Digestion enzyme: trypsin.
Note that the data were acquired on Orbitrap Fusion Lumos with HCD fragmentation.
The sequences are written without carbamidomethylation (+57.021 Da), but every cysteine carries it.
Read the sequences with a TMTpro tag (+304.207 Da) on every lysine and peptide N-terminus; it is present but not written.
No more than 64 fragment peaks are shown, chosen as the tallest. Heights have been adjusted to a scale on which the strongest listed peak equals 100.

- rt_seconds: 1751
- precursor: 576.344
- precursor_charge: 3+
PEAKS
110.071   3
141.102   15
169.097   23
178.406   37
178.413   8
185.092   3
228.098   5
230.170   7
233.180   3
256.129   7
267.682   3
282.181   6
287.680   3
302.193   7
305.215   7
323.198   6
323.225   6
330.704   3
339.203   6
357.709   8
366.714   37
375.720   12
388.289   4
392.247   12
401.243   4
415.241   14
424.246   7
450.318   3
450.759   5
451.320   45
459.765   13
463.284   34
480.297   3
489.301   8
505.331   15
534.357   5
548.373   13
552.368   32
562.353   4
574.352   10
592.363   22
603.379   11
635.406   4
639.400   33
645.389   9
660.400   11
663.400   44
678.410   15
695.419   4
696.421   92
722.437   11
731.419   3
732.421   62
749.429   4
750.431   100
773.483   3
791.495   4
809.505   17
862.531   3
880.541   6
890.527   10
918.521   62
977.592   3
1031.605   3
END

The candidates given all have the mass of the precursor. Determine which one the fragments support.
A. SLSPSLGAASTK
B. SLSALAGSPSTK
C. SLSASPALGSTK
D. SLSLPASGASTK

Answer: C

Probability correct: 99%
Labelled peaks: 451.320 y1, 552.368 y2, 639.400 y3, 696.421 y4, 809.505 y5, 880.541 y6, 977.592 y7, 489.301 y7²⁺, 392.247 b1, 505.331 b2, 592.363 b3, 663.400 b4, 750.431 b5, 918.521 b7, 1031.605 b8, 534.357 y2-H2O, 267.682 y2-H2O²⁺, 678.410 y4-H2O, 791.495 y5-H2O, 862.531 y6-H2O, 480.297 y7-H2O²⁺, 574.352 b3-H2O, 645.389 b4-H2O, 732.421 b5-H2O, 635.406 a4, 722.437 a5, 890.527 a7, 141.102 int(PA-CO), 169.097 int(PA), 185.092 int(SP), 256.129 int(ASP), 282.181 int(PAL), 339.203 int(PALG), 305.215 tag ion